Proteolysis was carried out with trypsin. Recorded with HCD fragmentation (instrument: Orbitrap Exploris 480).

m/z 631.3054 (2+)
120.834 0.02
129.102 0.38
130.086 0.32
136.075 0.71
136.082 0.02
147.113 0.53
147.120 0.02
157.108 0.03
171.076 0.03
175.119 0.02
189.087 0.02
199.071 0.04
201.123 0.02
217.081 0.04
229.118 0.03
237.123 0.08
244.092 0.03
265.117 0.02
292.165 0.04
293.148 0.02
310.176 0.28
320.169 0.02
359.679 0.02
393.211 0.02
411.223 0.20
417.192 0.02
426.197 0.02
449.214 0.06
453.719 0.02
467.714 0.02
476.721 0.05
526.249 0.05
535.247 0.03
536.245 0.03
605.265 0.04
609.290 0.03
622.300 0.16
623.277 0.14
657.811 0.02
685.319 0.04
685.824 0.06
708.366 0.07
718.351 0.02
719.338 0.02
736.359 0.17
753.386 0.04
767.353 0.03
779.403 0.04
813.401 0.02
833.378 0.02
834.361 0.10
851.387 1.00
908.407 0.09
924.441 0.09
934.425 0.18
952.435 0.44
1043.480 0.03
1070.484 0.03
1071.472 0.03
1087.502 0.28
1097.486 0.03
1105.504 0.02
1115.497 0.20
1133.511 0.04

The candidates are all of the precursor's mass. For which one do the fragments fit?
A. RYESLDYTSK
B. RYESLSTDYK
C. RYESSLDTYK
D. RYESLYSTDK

C - RYESSLDTYK. Matched b and y ions per candidate: 7 for A, 12 for B, 16 for C and 7 for D.

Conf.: 99%
Marked peaks: 147.113 (y1), 310.176 (y2), 411.223 (y3), 526.249 (y4), 813.401 (y7), 1105.504 (y9), 320.169 (b2), 449.214 (b3), 536.245 (b4), 623.277 (b5), 736.359 (b6), 851.387 (b7), 426.197 (b7++), 952.435 (b8), 476.721 (b8++), 1115.497 (b9), 129.102 (y1-H2O), 130.086 (y1-NH3), 292.165 (y2-H2O), 293.148 (y2-NH3), 393.211 (y3-H2O), 1087.502 (y9-H2O), 605.265 (b5-H2O), 718.351 (b6-H2O), 719.338 (b6-NH3), 359.679 (b6-H2O++), 833.378 (b7-H2O), 834.361 (b7-NH3), 417.192 (b7-H2O++), 934.425 (b8-H2O), 467.714 (b8-H2O++), 1097.486 (b9-H2O), 708.366 (a6), 924.441 (a8), 622.300 (precursor-H2O++), 189.087 (int(ES-CO)), 199.071 (int(ES-H2O)), 201.123 (int(SL)), 217.081 (int(ES)), 229.118 (int(LD)), 237.123 (int(TY-CO)), 265.117 (int(TY)), 136.075 (imm. Y)